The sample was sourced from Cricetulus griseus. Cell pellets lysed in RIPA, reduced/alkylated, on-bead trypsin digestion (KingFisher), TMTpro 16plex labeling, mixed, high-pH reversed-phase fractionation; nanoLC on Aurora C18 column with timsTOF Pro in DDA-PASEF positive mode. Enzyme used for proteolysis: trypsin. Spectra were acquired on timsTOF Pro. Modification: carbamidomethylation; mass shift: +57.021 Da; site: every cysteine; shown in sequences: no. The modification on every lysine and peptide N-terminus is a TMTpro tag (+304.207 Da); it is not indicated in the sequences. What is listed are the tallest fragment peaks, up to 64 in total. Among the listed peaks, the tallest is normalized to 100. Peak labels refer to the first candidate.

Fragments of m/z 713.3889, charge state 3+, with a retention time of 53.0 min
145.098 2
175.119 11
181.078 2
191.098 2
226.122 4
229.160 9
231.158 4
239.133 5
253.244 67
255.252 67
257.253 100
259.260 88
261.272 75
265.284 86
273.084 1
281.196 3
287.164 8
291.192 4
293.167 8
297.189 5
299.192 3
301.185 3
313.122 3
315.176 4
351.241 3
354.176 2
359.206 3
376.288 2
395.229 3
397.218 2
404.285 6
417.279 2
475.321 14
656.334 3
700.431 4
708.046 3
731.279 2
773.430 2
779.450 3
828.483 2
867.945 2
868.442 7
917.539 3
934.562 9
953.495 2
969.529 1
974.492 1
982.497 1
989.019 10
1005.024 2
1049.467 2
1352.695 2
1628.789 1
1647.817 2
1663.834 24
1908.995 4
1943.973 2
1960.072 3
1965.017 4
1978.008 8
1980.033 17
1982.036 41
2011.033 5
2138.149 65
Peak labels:
175.119 → y1
934.562 → y5
1663.834 → y11
867.945 → y12^2+
404.285 → b1
475.321 → b2
700.431 → b4
828.483 → b5
917.539 → y5-NH3
376.288 → a1
2138.149 → prec
Shortlist:
* VAPQQCSEPETKR - probable
Elemental formula: C78[13C]14H154N22[15N]4O29S
Theoretical neutral mass: 2137.1447 Da
Error: +0.1 ppm
Share of listed intensity explained: 17%
Observed mass: 2137.145 Da
Order taken from the database: P3-Q4, C6-E8, P9-K12